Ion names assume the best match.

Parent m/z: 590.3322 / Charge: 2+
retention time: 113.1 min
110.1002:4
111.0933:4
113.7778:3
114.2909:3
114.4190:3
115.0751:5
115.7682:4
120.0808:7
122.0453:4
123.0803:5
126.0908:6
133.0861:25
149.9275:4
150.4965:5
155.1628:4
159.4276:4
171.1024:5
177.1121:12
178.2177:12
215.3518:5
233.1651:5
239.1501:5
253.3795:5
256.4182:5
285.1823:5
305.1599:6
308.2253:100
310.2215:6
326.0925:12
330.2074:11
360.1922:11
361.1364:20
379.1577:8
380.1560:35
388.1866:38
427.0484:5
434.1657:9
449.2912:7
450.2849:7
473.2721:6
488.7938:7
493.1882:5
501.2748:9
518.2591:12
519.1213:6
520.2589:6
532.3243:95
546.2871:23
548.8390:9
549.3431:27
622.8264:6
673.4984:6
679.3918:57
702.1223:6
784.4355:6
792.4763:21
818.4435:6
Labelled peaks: 532.3243 (y4) | 679.3918 (y5 +F) | 792.4763 (y6 +L) | 388.1866 (b3 +(-17.03)-QYI) | 501.2748 (b4 +L) | 305.1599 (y2-NH3) | 360.1922 (a3) | 473.2721 (a4) | 120.0808 (Imm-F)
First choice: (-17.03)-QYILFPLRF (fairly high, 90%)
Backbone bonds with an ion: 3 of 8
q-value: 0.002
Protein: TELO2-interacting protein 1 homolog (TTI1, O43156)
Protein's organism: Homo sapiens
Residues the ladder does not order: Q1-I3, P6-F9

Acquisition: Derived from Homo sapiens. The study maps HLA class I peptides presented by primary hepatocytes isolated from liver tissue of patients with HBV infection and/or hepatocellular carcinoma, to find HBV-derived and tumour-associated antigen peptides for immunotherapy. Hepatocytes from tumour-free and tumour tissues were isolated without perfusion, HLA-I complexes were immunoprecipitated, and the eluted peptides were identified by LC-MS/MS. Recorded for this sample: extract: HLA-I bound peptides (immunoprecipitation). Proteolytic digestion was not part of the sample preparation. Which instrument and fragmentation? Orbitrap Fusion Lumos and HCD.